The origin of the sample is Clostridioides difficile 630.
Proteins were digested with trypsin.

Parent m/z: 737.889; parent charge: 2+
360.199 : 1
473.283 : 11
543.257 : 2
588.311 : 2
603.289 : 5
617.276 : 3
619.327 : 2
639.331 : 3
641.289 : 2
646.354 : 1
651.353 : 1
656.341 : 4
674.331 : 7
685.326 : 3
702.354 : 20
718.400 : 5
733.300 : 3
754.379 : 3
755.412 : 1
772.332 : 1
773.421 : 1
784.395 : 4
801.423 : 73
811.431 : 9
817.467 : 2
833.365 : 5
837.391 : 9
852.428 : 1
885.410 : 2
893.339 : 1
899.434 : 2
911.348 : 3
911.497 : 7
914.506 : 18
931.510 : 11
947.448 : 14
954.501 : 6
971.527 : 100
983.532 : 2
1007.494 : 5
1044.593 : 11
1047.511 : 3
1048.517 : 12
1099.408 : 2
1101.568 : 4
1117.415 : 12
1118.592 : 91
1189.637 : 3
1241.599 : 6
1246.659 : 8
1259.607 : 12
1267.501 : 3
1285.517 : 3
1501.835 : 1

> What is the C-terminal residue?
Arginine, R.

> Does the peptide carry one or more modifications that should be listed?
No.

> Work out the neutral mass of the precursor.
1473.763 Da [(m/z − 1.00728) × 2].

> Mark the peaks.
ion	m/z
y3 +GQR	360.199
y4 +I	473.283
y5 +D	588.311
y6 +N	702.354
y7 +V	801.423
y8 +I	914.506
y9 +G	971.527
y10 +F	1118.592
y11 +A	1189.637
y12 +G	1246.659
b8	773.421
y6-NH3	685.326
y7-NH3	784.395
y9-NH3	954.501
y10-NH3	1101.568
b6-H2O	543.257
b7-H2O	656.341
b8-H2O	755.412

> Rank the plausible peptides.
DLGAFGIVNDIGQR (confidence 99%)

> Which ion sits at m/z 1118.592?
The identity of the m/z 1118.592 peak is y10: the last 10 residues (FGIVNDIGQR), charge 1+.

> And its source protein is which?
Membrane protein (CD630_26360, Q182X1), residues 223 to 236.

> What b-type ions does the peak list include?
b8.